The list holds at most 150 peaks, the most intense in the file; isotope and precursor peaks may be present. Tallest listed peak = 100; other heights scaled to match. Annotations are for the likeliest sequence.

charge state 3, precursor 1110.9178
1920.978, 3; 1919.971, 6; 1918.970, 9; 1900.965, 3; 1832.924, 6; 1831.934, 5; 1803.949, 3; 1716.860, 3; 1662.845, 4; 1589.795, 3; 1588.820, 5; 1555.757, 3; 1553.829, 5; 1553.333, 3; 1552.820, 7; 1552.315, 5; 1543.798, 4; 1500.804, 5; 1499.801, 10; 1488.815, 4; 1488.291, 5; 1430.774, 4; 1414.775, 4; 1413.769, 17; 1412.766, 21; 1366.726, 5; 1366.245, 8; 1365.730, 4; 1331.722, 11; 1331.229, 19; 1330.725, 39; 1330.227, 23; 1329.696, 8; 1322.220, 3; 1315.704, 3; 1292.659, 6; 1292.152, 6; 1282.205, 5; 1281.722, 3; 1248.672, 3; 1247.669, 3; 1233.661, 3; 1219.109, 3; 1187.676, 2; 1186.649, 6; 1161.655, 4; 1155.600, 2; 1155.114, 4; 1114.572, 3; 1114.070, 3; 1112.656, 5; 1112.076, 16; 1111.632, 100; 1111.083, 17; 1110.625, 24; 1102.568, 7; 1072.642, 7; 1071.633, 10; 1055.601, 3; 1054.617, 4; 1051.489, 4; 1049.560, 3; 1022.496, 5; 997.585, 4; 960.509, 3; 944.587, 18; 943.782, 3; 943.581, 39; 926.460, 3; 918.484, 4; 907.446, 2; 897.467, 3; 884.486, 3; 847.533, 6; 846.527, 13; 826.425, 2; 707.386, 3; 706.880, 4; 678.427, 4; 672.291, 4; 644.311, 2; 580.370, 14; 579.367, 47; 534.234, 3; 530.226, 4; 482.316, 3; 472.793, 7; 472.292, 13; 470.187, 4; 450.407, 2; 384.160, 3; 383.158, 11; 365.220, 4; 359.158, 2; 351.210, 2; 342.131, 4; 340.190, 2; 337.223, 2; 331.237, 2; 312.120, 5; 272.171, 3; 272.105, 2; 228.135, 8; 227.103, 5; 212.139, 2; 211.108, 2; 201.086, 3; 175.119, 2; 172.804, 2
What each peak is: y1+ (175.119); y2+ (272.171); y4+ (482.316); y5+ (579.367); y6+ (678.427); y8+ (846.527); y9+ (943.581); y9++ (472.292); y10+ (1071.633); y11+ (1186.649); y12+ (1315.704); y13+ (1412.766); y13++ (706.880); y14+ (1499.801); y15+ (1662.845); y21++ (1155.114); y24++ (1330.227); y25++ (1365.730); y28++ (1552.315); b12+ (1329.696); b16+ (1831.934); b17+ (1918.970); y10-NH3+ (1054.617); y19-NH3++ (1049.560); y28-NH3++ (1543.798); b3-NH3+ (340.190); b10-NH3+ (1102.568); b15-NH3++ (826.425); b17-H2O+ (1900.965); internal EA (201.086); internal PE (227.103); internal PED (342.131); internal PPAV (365.220); internal PEDQ (470.187); y9++ iso1 (472.793); y5+ iso1 (580.370); y13++ iso1 (707.386); y8+ iso1 (847.533); y9+ iso1 (944.587); y10+ iso1 (1072.642); y24++ iso1 (1330.725); y24++ iso2 (1331.229); y24++ iso3 (1331.722); y13+ iso1 (1413.769); y13+ iso2 (1414.775); y14+ iso1 (1500.804); y28++ iso1 (1552.820); y28++ iso2 (1553.333); y28++ iso3 (1553.829); b16+ iso1 (1832.924); b17+ iso1 (1919.971); b17+ iso2 (1920.978)
Likeliest peptide: KVEDEAPPRPPLPELYSPEDQPPAVPPLPR [confident]
PTMs: none; Chemical formula: C152H236N38O46; Share of listed intensity explained: 57%; Backbone bonds with an ion: 18 of 29; Species: Homo sapiens; Stretches of unproven order: K1-V2, E3-E5, P7-R9, P10-L12, P13-L15, P23-A24, P27-L28

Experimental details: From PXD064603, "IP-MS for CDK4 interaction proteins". The sample material stems from Homo sapiens. Sample conditions: strain: HEK-293T; material: cells; genotype: Flag empty vector; treatment: anti-Flag immunoprecipitation; time: 48 h after transfection; extract: Flag M2-agarose pull-down, SDS-PAGE. The enzyme used for digestion was trypsin. Data were collected with HCD fragmentation on Orbitrap Fusion Lumos.